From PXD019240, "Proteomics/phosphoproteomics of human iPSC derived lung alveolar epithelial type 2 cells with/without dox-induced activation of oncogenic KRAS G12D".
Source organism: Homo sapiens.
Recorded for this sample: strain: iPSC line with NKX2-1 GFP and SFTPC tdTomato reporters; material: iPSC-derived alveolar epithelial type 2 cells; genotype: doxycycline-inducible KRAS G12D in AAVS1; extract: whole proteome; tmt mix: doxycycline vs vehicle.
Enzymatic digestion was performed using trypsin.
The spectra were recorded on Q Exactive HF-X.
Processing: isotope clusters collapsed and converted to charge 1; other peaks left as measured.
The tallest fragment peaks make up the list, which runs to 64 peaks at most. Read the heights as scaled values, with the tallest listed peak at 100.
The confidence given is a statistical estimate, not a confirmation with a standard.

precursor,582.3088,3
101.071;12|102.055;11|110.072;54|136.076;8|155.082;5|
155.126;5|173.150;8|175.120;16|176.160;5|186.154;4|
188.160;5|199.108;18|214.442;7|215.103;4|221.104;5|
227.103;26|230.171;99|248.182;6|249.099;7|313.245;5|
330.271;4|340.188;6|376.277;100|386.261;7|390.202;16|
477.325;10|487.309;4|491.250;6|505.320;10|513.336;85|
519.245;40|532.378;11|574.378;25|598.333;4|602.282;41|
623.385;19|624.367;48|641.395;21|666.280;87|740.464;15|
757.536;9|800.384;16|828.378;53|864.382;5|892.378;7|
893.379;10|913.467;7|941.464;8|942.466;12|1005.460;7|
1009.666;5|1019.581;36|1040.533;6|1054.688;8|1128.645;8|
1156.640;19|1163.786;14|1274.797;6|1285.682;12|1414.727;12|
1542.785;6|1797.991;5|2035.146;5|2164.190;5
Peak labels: 376.277 (y1), 513.336 (y2), 641.395 (y3), 740.464 (y4), 390.202 (b1), 519.245 (b2), 666.280 (b3), 892.378 (b5), 1005.460 (b6), 623.385 (y3-18), 624.367 (y3-17), 602.282 (b3-64), 828.378 (b5-64), 941.464 (b6-64), 1040.533 (b7-64), 491.250 (a2), 864.382 (a5), 199.108 (internal PE-28), 227.103 (internal PE), 340.188 (internal PEL), 101.071 (imm(Q)), 102.055 (imm(E)), 110.072 (imm(H)), 230.171 (whole tag)
Interpretation: [+229.1629]-C[+57.0215]EM[+15.9949]PELVQHK[+229.1629] - very strong
Calculated monoisotopic mass: 1743.9054 Da; Precursor error: -0.5 ppm; Matched intensity: 69%; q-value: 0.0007; From protein: Cytoskeleton-associated protein 5 (CKAP5, Q14008); Location: 1500-1509; Precursor neutral mass: 1743.905 Da; Residues the ladder does not order: P4-E5